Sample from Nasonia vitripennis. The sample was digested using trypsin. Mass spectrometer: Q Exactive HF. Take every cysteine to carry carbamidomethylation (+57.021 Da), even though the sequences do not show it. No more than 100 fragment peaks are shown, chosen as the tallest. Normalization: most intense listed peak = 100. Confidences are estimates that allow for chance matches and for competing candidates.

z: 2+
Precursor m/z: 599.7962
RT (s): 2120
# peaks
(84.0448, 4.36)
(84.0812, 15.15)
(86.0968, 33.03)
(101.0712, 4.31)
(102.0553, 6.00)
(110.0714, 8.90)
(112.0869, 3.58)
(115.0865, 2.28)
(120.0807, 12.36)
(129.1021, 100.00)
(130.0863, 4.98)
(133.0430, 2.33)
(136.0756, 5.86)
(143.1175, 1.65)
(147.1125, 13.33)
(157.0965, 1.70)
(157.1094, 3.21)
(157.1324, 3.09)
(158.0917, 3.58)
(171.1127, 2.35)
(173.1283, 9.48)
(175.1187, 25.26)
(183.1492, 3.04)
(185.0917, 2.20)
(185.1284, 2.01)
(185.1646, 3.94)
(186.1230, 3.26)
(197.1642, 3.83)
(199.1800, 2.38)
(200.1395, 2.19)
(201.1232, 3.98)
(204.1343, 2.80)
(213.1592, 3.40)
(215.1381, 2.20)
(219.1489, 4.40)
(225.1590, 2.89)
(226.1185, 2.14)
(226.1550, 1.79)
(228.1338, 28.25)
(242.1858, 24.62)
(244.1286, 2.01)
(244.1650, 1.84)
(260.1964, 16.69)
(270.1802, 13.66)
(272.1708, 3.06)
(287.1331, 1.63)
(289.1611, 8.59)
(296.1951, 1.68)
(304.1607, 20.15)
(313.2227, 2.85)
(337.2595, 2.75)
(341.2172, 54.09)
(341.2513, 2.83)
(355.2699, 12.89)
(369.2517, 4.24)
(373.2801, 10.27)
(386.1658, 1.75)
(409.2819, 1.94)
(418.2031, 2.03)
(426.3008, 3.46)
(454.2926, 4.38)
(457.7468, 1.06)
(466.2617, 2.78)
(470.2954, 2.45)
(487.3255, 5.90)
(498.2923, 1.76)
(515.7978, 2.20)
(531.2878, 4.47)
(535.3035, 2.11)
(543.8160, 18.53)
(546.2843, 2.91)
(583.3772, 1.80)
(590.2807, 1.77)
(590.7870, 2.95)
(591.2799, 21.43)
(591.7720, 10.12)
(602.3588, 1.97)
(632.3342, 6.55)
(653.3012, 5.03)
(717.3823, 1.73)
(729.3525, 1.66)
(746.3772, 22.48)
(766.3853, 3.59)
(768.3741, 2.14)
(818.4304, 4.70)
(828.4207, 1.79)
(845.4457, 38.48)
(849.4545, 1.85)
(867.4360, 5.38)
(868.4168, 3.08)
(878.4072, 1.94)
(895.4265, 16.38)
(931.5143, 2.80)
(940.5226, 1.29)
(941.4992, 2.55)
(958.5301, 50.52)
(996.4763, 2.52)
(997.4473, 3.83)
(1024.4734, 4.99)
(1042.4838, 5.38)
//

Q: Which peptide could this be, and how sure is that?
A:
1. RFGYELEER (prob. 0.99)

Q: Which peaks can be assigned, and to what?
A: 175.1187 [y1], 304.1607 [y2], 546.2843 [y4], 1042.4838 [y8], 653.3012 [b5], 766.3853 [b6], 895.4265 [b7], 1024.4734 [b8], 157.1094 [y1-H2O], 158.0917 [y1-NH3], 287.1331 [y2-NH3], 878.4072 [b7-NH3], 867.4360 [a7], 996.4763 [a8], 590.7870 [precursor-H2O++], 591.2799 [precursor-NH3++], 84.0448 [immonium E-H2O], 86.0968 [immonium L/I], 102.0553 [immonium E], 112.0869 [immonium R-NH3], 120.0807 [immonium F], 136.0756 [immonium Y]
Another precursor seems to contribute: IKIVNTLENR/2 at m/z 600.36, with 242.1858 [b2], 289.1611 [y2], 355.2699 [b3], 418.2031 [y3], 531.2878 [y4], 632.3342 [y5], 746.3772 [y6], 845.4457 [y7], 958.5301 [y8]